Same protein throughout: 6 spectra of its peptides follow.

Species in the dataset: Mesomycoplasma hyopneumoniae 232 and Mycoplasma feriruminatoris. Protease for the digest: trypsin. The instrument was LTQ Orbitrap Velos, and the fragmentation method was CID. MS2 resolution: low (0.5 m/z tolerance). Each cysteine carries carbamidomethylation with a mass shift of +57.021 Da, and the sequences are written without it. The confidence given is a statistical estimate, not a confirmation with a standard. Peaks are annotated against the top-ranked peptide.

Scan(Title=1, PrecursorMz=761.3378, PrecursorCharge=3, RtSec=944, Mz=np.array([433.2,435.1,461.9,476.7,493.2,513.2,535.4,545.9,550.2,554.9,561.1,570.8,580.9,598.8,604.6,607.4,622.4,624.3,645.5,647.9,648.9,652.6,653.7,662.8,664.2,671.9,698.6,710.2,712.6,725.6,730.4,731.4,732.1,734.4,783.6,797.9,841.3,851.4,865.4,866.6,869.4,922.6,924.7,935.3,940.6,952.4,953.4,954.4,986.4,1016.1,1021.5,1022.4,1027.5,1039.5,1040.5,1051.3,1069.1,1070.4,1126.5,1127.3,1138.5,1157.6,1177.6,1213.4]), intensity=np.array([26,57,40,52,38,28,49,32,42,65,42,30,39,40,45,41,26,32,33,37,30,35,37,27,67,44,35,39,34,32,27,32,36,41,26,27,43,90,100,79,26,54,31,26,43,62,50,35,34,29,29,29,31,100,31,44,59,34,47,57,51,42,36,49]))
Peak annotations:
433.2 → y(8)^2
435.1 → y(4)
535.4 → b(10)^2
550.2 → y(5)
607.4 → y(12)^2
622.4 → b(12)^2
662.8 → y(13)-H2O^2
664.2 → y(6)
671.9 → y(13)^2
797.9 → y(16)-H2O^2
865.4 → y(8)
869.4 → b(8)
924.7 → b(18)^2
935.3 → y(9)-NH3
940.6 → b(9)
952.4 → y(9)
1016.1 → b(20)-H2O^2
1021.5 → y(10)-H2O
1027.5 → y(20)^2
1039.5 → y(10)
1040.5 → y(10) iso1
1126.5 → y(11)
1213.4 → y(12)
Candidates, best first: {"EVKPESAQAESSSSNSNDSNSK": "99%"}

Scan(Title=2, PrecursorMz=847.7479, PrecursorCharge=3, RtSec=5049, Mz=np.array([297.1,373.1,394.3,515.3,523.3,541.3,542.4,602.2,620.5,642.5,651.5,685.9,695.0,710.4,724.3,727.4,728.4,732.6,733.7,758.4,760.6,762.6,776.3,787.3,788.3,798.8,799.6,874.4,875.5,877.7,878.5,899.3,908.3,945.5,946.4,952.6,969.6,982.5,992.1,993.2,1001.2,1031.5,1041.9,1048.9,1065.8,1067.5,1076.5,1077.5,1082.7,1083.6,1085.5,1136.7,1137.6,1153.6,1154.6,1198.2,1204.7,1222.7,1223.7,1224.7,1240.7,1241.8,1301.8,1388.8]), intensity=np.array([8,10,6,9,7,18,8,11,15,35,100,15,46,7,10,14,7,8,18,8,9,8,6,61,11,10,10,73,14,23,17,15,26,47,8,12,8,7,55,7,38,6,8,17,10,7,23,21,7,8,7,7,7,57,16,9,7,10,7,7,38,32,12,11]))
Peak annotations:
297.1 → b(3)-H2O
373.1 → y(3)
394.3 → y(7)^2
523.3 → b(5)-H2O
541.3 → b(5)
542.4 → b(5) iso1
642.5 → y(12)-H2O^2
651.5 → y(12)^2
685.9 → y(13)-H2O^2
695.0 → y(13)^2
710.4 → b(6)-NH3
724.3 → b(13)-H2O^2
727.4 → b(6)
728.4 → b(6) iso1
733.7 → b(13)^2
787.3 → y(7)
788.3 → y(7) iso1
798.8 → b(14)^2
874.4 → y(8)
875.5 → y(8) iso1
908.3 → y(17)^2
945.5 → y(9)
946.4 → y(9) iso1
952.6 → b(8)-NH3
969.6 → b(8)
992.1 → y(18)-H2O^2
1001.2 → y(18)^2
1076.5 → y(10)
1082.7 → b(9)
1136.7 → b(10)-NH3
1153.6 → b(10)
1154.6 → b(10) iso1
1198.2 → b(22)^2
1204.7 → y(11)
1240.7 → b(11)
1241.8 → b(11) iso1
1388.8 → y(13)
Candidates, best first: {"EGQLIWNQLASPQMASPETSPEK": "99%"}

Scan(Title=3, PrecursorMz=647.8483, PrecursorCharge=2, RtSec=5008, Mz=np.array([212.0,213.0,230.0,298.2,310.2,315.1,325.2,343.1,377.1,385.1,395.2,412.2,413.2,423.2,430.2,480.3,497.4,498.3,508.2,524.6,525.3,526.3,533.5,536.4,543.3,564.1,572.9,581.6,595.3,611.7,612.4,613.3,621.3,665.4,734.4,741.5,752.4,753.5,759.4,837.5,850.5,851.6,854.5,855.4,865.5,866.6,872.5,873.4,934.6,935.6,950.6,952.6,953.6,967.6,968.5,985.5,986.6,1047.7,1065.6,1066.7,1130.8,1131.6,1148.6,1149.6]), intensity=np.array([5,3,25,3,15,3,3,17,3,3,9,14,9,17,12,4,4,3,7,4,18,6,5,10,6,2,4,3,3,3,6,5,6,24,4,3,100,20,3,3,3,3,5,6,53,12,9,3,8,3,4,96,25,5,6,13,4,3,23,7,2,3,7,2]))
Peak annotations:
212.0 → b(2)-H2O
230.0 → b(2)
310.2 → y(2)
315.1 → a(3)
325.2 → b(3)-H2O
343.1 → b(3)
412.2 → b(4)-H2O
423.2 → y(3)
430.2 → b(4)
525.3 → b(5)-H2O
533.5 → y(9)^2
536.4 → y(4)
543.3 → b(5)
612.4 → b(6)-H2O
665.4 → y(5)
734.4 → y(6)-H2O
752.4 → y(6)
753.5 → y(6) iso1
759.4 → b(7)
854.5 → b(8)-H2O
855.4 → b(8)-NH3
865.5 → y(7)
866.6 → y(7) iso1
872.5 → b(8)
873.4 → b(8) iso1
934.6 → y(8)-H2O
935.6 → y(8)-H2O iso1
952.6 → y(8)
953.6 → y(8) iso1
968.5 → b(9)-NH3
985.5 → b(9)
986.6 → b(9) iso1
1047.7 → y(9)-H2O
1065.6 → y(9)
1066.7 → y(9) iso1
1131.6 → b(10)-NH3
1148.6 → b(10)
1149.6 → b(10) iso1
Candidates, best first: {"DNLSLSEIIYK": "99%"}

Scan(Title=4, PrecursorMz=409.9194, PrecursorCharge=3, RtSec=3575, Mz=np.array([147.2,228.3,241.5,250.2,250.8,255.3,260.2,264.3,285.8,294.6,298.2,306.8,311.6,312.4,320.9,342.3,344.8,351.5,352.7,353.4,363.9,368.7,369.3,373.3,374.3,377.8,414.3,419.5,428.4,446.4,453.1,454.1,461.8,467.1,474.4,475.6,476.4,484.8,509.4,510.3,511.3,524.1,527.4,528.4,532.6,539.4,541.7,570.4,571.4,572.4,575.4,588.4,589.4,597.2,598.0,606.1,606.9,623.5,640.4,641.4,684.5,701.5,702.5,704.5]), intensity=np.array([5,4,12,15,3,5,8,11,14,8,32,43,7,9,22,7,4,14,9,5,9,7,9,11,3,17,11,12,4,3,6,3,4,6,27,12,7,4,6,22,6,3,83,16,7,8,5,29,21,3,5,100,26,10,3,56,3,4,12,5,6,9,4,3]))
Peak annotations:
147.2 → y(1)
260.2 → y(2)
264.3 → b(4)^2
320.9 → b(5)^2
351.5 → y(6)^2
373.3 → y(3)
374.3 → y(3) iso1
377.8 → b(6)^2
414.3 → b(3)
419.5 → b(7)-H2O^2
428.4 → b(7)^2
474.4 → y(4)
510.3 → b(4)-NH3
511.3 → b(4)-NH3 iso1
527.4 → b(4)
528.4 → b(4) iso1
570.4 → y(5)-H2O
588.4 → y(5)
589.4 → y(5) iso1
640.4 → b(5)
641.4 → b(5) iso1
701.5 → y(6)
702.5 → y(6) iso1
Candidates, best first: {"QREIINTLLK": "99%"}

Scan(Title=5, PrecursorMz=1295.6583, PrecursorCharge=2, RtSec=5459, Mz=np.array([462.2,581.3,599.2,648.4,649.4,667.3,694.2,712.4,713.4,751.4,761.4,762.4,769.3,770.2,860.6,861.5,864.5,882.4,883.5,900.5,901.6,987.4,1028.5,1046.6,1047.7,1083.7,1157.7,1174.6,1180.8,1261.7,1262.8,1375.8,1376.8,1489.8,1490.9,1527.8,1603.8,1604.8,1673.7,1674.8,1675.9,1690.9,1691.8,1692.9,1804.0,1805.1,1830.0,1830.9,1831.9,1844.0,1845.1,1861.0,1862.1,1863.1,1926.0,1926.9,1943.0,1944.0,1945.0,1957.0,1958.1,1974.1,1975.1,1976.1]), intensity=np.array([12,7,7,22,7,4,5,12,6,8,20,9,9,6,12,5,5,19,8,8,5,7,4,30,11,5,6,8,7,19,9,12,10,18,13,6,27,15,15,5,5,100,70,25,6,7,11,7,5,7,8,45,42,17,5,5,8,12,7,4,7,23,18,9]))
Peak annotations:
462.2 → y(4)
599.2 → b(6)-H2O
648.4 → y(5)
649.4 → y(5) iso1
712.4 → b(7)-H2O
713.4 → b(7)-H2O iso1
761.4 → y(6)
762.4 → y(6) iso1
769.3 → b(8)-H2O
860.6 → y(7)
861.5 → y(7) iso1
882.4 → b(9)-H2O
883.5 → b(9)-H2O iso1
900.5 → b(9)
901.6 → b(9) iso1
987.4 → b(10)
1046.6 → y(9)
1047.7 → y(9) iso1
1083.7 → b(11)-H2O
1157.7 → y(10)-NH3
1174.6 → y(10)
1180.8 → y(22)^2
1261.7 → y(11)
1262.8 → y(11) iso1
1375.8 → y(12)
1376.8 → y(12) iso1
1489.8 → y(13)
1490.9 → y(13) iso1
1527.8 → b(15)-NH3
1603.8 → y(14)
1604.8 → y(14) iso1
1690.9 → y(15)
1691.8 → y(15) iso1
1804.0 → y(16)
1805.1 → y(16) iso1
1830.0 → b(18)
1830.9 → b(18) iso1
1844.0 → y(17)-NH3
1845.1 → y(17)-NH3 iso1
1861.0 → y(17)
1862.1 → y(17) iso1
1926.0 → b(19)-NH3
1926.9 → b(19)-NH3 iso1
1943.0 → b(19)
1957.0 → y(18)-NH3
1974.1 → y(18)
1975.1 → y(18) iso1
Candidates, best first: {"TEGETVLGISNNNSQGEVLWTTIK": "99%"}

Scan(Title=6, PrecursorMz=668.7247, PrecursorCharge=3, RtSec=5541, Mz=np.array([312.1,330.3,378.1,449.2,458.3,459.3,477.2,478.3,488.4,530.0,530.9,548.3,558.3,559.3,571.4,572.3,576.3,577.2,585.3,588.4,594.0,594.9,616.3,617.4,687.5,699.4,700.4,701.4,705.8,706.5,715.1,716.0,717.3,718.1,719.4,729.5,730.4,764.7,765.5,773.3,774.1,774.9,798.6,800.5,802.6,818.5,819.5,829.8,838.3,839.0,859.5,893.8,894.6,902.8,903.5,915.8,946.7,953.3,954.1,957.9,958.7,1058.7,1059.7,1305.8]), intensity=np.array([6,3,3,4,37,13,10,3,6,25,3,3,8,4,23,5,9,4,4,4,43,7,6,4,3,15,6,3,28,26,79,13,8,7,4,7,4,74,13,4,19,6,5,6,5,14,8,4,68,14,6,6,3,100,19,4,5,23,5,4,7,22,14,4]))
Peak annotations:
312.1 → b(3)-H2O
330.3 → b(3)
458.3 → y(4)
477.2 → b(4)
478.3 → b(4) iso1
530.0 → y(9)^2
548.3 → a(5)
558.3 → b(5)-H2O
559.3 → b(5)-H2O iso1
571.4 → y(5)
572.3 → y(5) iso1
576.3 → b(5)
577.2 → b(5) iso1
594.0 → y(10)^2
699.4 → y(6)
700.4 → y(6) iso1
715.1 → y(12)^2
717.3 → b(12)^2
764.7 → y(13)^2
774.1 → b(13)^2
798.6 → y(7)
800.5 → b(7)-H2O
802.6 → b(14)^2
818.5 → b(7)
819.5 → b(7) iso1
838.3 → y(14)^2
902.8 → y(15)^2
946.7 → b(8)
953.3 → y(16)^2
1058.7 → y(9)
1059.7 → y(9) iso1
1305.8 → b(11)
Candidates, best first: {"VTEFVEIKPYVQLGLIR": "99%"}

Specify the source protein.
PB1 domain-containing protein (mhp683, Q5ZZM4, Mesomycoplasma hyopneumoniae).

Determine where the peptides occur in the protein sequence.
VTEFVEIKPYVQLGLIR (342-358), DNLSLSEIIYK (359-369), QREIINTLLK (544-553), EVKPESAQAESSSSNSNDSNSK (677-698), EGQLIWNQLASPQMASPETSPEK (880-902), TEGETVLGISNNNSQGEVLWTTIK (997-1020).

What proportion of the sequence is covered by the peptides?
Together they cover 107 out of 1194 residues (9%).